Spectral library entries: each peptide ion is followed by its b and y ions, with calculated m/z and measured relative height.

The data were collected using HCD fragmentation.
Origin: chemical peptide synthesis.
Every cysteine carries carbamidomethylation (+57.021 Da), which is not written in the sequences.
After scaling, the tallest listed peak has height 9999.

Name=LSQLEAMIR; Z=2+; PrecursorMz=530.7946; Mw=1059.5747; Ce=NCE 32
175.119 = 1500 y1
201.123 = 1400 b2
288.203 = 1200 y2
329.182 = 1600 b3
366.707 = 100 y6^2
419.243 = 1800 y3
430.737 = 200 y7^2
474.253 = 200 y8^2
490.281 = 5400 y4
619.323 = 9301 y5
732.407 = 9999 y6
860.466 = 3899 y7
947.498 = 4399 y8

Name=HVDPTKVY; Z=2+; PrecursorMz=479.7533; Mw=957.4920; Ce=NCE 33
182.081 = 8900 y1
237.135 = 9999 b2
281.150 = 3501 y2
339.682 = 500 b6^2
352.162 = 9799 b3
389.216 = 5600 b7^2
409.245 = 1500 y3
449.214 = 500 b4
550.262 = 8900 b5
607.345 = 2600 y5
678.357 = 6098 b6
722.372 = 1200 y6
777.425 = 900 b7
821.440 = 700 y7

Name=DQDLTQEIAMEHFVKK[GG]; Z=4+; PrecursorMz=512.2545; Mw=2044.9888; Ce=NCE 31
244.093 = 3999 b2
261.156 = 3999 y1
359.120 = 7699 b3
386.727 = 2400 y5^2
389.251 = 3999 y2
472.204 = 1899 b4
488.319 = 1899 y3
516.768 = 3401 y7^2
552.287 = 9999 y8^2
573.251 = 1800 b5
608.829 = 4399 y9^2
635.388 = 3100 y4
673.350 = 3000 y10^2
772.446 = 3000 y5
901.489 = 1800 y6

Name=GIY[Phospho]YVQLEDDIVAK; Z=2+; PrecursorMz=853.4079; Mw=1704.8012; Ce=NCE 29
147.113 = 800 y1
171.113 = 1100 b2
218.150 = 1999 y2
317.218 = 1700 y3
414.142 = 9999 b3
430.302 = 700 y4
545.329 = 800 y5
577.206 = 5200 b4
660.356 = 1600 y6
676.274 = 2600 b5
789.399 = 5097 y7
804.333 = 900 b6
902.483 = 6899 y8
917.417 = 800 b7
1030.542 = 8100 y9
1129.610 = 4699 y10
1276.513 = 300 b10
1292.673 = 3300 y11
1535.703 = 1400 y12

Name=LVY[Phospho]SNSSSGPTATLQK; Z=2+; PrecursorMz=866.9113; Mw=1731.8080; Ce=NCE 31
147.113 = 1500 y1
213.160 = 6298 b2
275.171 = 2199 y2
388.255 = 2600 y3
456.189 = 9999 b3
489.303 = 5000 y4
543.221 = 2400 b4
560.340 = 2199 y5
657.264 = 1600 b5
661.388 = 500 y6
744.296 = 1300 b6
758.441 = 3899 y7
760.835 = 300 y14^2
810.369 = 300 y15^2
815.462 = 6201 y8
831.328 = 200 b7
902.494 = 5698 y9
975.382 = 200 b9
989.526 = 5898 y10
1076.558 = 5200 y11
1190.601 = 3000 y12
1277.633 = 5400 y13
1520.663 = 3100 y14

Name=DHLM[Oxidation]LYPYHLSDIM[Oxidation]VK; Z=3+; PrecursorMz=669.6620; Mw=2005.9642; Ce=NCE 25
147.113 = 8334 y1
253.093 = 9999 b2
354.683 = 3332 y6^2
366.177 = 5000 b3
479.755 = 3332 y8^2
506.301 = 5000 y4
513.213 = 3332 b4
593.771 = 8334 b9^2
609.813 = 5000 y10^2
626.297 = 3332 b5
650.313 = 5000 b10^2
691.345 = 3332 y11^2
708.360 = 9999 y6
747.887 = 1666 y12^2
789.360 = 5000 b6
821.404 = 5000 y13^2
877.946 = 8334 y14^2
881.402 = 3332 b14^2
958.503 = 1666 y8
1049.476 = 3332 b8

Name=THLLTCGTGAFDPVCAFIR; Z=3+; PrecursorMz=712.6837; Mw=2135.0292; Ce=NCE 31
175.119 = 1000 y1
239.114 = 1400 b2
352.198 = 1500 b3
431.734 = 3401 y7^2
435.271 = 200 y3
465.282 = 400 b4
506.309 = 700 y4
566.330 = 400 b5
666.339 = 3899 y5
726.360 = 300 b6
765.408 = 1700 y6
783.382 = 300 b7
862.460 = 9999 y7
884.429 = 200 b8
941.451 = 1600 b9
977.487 = 2800 y8
1012.488 = 2199 b10
1124.556 = 1500 y9
1274.583 = 400 b12

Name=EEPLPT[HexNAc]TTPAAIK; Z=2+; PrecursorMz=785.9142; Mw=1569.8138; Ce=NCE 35
147.113 = 600 y1
259.092 = 5898 b2
260.197 = 600 y2
331.234 = 700 y3
356.145 = 1999 b3
402.271 = 200 y4
469.229 = 500 b4
499.324 = 9999 y5
600.372 = 1899 y6
701.419 = 2500 y7
1102.599 = 900 y9

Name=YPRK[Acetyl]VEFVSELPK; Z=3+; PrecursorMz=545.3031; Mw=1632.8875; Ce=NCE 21
147.113 = 200 y1
244.166 = 1899 y2
287.166 = 200 y5^2
294.169 = 200 b4^2
336.700 = 1000 y6^2
343.703 = 3100 b5^2
357.250 = 900 y3
408.224 = 9999 b6^2
410.234 = 1800 y7^2
481.758 = 6498 b7^2
486.292 = 700 y4
531.293 = 5200 b8^2
573.324 = 9501 y5
574.809 = 600 b9^2
639.330 = 1100 b10^2
672.393 = 6298 y6
686.398 = 1899 b5
687.393 = 1300 y11^2
695.872 = 1300 b11^2
735.919 = 4899 y12^2
815.441 = 2600 b6
819.461 = 6401 y7
948.504 = 3300 y8
962.509 = 1800 b7
1277.652 = 200 b10

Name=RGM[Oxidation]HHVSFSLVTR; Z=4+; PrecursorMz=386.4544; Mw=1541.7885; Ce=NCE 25
175.119 = 1899 y1
188.121 = 500 y3^2
244.663 = 100 y4^2
274.466 = 200 b7^3
276.167 = 5600 y2
318.145 = 2199 b5^2
352.500 = 500 b9^3
367.679 = 3300 b6^2
375.235 = 9999 y3
411.195 = 3200 b7^2
484.730 = 1500 b8^2
488.319 = 1800 y4
498.224 = 900 b4
528.246 = 3401 b9^2
575.351 = 600 y5
584.788 = 300 b10^2
635.283 = 700 b5
734.352 = 400 b6

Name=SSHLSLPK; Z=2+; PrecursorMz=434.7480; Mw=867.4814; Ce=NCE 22
147.113 = 700 y1
175.071 = 500 b2
244.166 = 3000 y2
312.130 = 1500 b3
347.716 = 9999 y6^2
357.250 = 300 y3
361.695 = 100 b7^2
391.232 = 1800 y7^2
425.214 = 1000 b4
444.282 = 1500 y4
512.246 = 700 b5
557.366 = 2199 y5
625.330 = 1500 b6
694.425 = 1200 y6
722.383 = 300 b7

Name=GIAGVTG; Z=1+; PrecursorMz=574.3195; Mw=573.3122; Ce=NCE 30
171.113 = 700 b2
177.087 = 2600 y2
242.150 = 1100 b3
276.155 = 700 y3
299.171 = 4399 b4
333.177 = 1200 y4
398.240 = 9999 b5
404.214 = 1999 y5
499.287 = 3300 b6

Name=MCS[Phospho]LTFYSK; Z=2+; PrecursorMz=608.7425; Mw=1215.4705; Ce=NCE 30
147.113 = 4299 y1
234.145 = 9501 y2
292.078 = 9101 b2
397.208 = 9198 y3
459.077 = 1300 b3
543.222 = 7099 y8^2
544.277 = 5898 y4
645.324 = 9999 y5
758.408 = 4699 y6
925.407 = 7997 y7
1085.437 = 4199 y8

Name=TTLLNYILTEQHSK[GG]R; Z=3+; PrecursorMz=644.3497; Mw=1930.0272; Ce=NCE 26
203.103 = 2700 b2
316.187 = 1400 b3
385.207 = 200 y5^2
417.257 = 100 y2
429.271 = 600 b4
449.728 = 200 y6^2
500.252 = 900 y7^2
504.289 = 1000 y3
543.314 = 200 b5
556.794 = 1700 y8^2
613.336 = 3701 y9^2
641.348 = 700 y4
694.868 = 3000 y10^2
751.889 = 9999 y11^2
769.406 = 500 y5
808.431 = 8500 y12^2
864.973 = 8300 y13^2
898.449 = 600 y6
915.497 = 900 y14^2
999.497 = 1100 y7
1112.581 = 900 y8
1225.665 = 200 y9